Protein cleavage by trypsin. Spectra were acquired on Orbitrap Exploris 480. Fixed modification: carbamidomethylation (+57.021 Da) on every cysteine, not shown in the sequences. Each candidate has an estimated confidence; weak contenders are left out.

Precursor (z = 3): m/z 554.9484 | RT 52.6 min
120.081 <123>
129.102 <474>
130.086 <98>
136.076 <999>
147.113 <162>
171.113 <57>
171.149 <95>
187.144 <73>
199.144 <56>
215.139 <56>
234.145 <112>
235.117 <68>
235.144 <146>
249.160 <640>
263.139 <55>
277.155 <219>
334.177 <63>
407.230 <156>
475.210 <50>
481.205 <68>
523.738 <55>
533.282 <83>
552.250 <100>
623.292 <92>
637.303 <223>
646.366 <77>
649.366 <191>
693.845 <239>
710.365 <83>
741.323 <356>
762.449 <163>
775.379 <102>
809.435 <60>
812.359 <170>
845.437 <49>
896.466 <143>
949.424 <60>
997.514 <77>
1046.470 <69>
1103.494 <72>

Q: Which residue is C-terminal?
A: That is lysine (K).

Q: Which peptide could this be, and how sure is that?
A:
1. IYIGLGPHAPYSCSK	0.99

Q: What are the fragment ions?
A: 129.102 y1-H2O+; 130.086 y1-NH3+; 136.076 imm(Y); 147.113 y1+; 171.113 internal IG; 234.145 y2+; 235.117 internal PH; 249.160 a2+; 277.155 b2+; 334.177 internal YIG; 475.210 y8++; 481.205 y4+; 523.738 y9++; 552.250 y10++; 637.303 y12++; 693.845 y13++; 741.323 y6+; 775.379 y14++; 812.359 y7+; 949.424 y8+; 1046.470 y9+; 1103.494 y10+

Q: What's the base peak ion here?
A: Assignment for m/z 136.076: imm(Y), i.e. the immonium ion of tyrosine.

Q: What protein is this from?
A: Cytosine deaminase-like metal-dependent hydrolase (Ferpe_0759, H9UBI4), residues 168 to 182.

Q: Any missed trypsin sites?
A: Missed sites: 0.

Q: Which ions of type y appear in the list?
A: y1, y2, y4, y6, y7, y8, y9, y10, y12, y13 and y14.